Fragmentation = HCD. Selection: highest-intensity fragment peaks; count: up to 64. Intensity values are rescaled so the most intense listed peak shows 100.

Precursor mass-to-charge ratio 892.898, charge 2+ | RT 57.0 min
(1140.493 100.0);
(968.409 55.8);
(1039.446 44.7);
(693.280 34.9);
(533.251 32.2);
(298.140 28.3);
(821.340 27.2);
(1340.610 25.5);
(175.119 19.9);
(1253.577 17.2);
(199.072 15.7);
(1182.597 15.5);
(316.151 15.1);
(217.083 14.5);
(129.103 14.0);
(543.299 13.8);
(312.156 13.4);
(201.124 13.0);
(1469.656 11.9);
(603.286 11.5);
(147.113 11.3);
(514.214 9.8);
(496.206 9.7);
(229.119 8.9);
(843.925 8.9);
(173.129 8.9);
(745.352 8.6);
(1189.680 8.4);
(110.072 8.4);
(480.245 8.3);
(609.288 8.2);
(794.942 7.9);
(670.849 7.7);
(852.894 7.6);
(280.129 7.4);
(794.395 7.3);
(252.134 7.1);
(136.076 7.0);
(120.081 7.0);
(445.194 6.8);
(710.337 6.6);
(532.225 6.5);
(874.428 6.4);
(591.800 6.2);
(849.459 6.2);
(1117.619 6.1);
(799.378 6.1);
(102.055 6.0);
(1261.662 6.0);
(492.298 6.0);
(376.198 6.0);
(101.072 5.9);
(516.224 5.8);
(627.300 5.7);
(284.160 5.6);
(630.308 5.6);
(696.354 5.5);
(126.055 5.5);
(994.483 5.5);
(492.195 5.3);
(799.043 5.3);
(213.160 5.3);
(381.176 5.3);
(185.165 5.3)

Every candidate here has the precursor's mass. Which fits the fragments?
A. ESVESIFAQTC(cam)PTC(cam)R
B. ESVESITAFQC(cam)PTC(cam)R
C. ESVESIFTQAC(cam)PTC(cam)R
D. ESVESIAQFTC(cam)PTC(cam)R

B
The matched b and y ions number 12 for A, 14 for B, 12 for C and 12 for D.

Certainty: 99%
Ions assigned: 175.119 y1, 533.251 y4, 693.280 y5, 821.340 y6, 968.409 y7, 1039.446 y8, 1140.493 y9, 1253.577 y10, 1340.610 y11, 1469.656 y12, 217.083 b2, 316.151 b3, 445.194 b4, 532.225 b5, 516.224 y4-NH3, 199.072 b2-H2O, 298.140 b3-H2O, 514.214 b5-H2O, 799.378 b8-H2O, 102.055 a1, 173.129 int. SI-CO, 201.124 int. SI, 229.119 int. VE, 101.072 imm Q, 120.081 imm F